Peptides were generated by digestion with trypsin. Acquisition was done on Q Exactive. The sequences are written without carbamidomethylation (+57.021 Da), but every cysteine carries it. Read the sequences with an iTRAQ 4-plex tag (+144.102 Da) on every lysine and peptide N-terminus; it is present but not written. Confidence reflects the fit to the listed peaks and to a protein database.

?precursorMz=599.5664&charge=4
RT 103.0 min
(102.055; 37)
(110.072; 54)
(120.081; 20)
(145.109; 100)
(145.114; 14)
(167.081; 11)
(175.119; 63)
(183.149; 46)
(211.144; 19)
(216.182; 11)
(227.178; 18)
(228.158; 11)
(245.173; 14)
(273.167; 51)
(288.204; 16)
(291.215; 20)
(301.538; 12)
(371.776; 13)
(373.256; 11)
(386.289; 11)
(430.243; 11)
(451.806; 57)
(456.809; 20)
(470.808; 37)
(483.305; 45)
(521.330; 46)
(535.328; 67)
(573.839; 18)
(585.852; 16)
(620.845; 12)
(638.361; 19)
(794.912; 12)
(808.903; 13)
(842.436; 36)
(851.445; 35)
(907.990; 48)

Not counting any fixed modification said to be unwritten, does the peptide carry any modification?
Affirmative: phosphorylation on S6.

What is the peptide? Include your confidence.
QPLLLS(ph)EDEEDTKRVVR
Certainty: 99%

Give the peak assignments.
y1 175.119
y3 373.256
y6++ 451.806
y6+++ 301.538
y8++ 573.839
y9++ 638.361
b1 273.167
b3 483.305
y12-H3PO4++ 794.912
y13-H3PO4++ 851.445
y14-H3PO4++ 907.990
a1 245.173
imm. E 102.055
cleaved tag 145.109